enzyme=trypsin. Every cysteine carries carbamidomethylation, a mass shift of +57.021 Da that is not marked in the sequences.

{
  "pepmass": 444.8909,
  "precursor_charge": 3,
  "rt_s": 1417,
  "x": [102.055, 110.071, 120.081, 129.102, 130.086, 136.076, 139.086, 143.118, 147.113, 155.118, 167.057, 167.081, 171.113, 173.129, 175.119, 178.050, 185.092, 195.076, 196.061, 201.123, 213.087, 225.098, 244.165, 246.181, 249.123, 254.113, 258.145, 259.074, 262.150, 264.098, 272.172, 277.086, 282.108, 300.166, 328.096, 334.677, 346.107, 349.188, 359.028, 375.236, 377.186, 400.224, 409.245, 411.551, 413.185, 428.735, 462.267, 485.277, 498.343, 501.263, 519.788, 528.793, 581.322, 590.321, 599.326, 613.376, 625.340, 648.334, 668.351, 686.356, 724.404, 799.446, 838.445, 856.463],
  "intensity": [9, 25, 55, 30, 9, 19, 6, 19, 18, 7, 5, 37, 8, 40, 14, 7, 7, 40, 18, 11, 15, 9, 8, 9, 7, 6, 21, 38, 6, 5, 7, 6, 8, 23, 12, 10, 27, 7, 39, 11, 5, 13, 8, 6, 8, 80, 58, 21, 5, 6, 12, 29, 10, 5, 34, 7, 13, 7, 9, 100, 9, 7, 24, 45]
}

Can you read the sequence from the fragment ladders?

The precursor m/z of 444.8909 at charge 3+ translates to a neutral mass of 1331.651 Da.

Series: y; read from: C-terminus; start: water plus a proton (19.018):
y1 175.119: +156.101 = R
y2 262.150: +87.031 = S
y3 375.236: +113.086 = L/I
y4 462.267: +87.031 = S
y5 599.326: +137.059 = H
y6 686.356: +87.030 = S
y7 799.446: +113.090 = L/I
y8 856.463: +57.017 = G
Intact peptide (MH+) less the final y ion: 476.20 = unidentified residues

Combined: <476.20>GLSHSLSR. These steps give only the mass of each gap. L = Leu or Ile.

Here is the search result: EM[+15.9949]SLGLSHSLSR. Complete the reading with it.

Gap 476.20 -> EM[+15.9949]SL (476.194)
Peptide mass: 1331.650 Da (calculated).

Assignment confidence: 99%
Identified fragments:
  175.119 y1
  262.150 y2
  375.236 y3
  462.267 y4
  599.326 y5
  300.166 y5++
  686.356 y6
  799.446 y7
  400.224 y7++
  856.463 y8
  428.735 y8++
  485.277 y9++
  528.793 y10++
  277.086 b2
  668.351 y6-H2O
  334.677 y6-H2O++
  838.445 y8-H2O
  519.788 y10-H2O++
  213.087 b2-CH4SO
  259.074 b2-H2O
  346.107 b3-H2O
  102.055 a1
  143.118 internal-LG-CO
  171.113 internal-LG
  173.129 internal-SL-CO
  201.123 internal-SL
  225.098 internal-SH
  258.145 internal-SLG
  110.071 imm H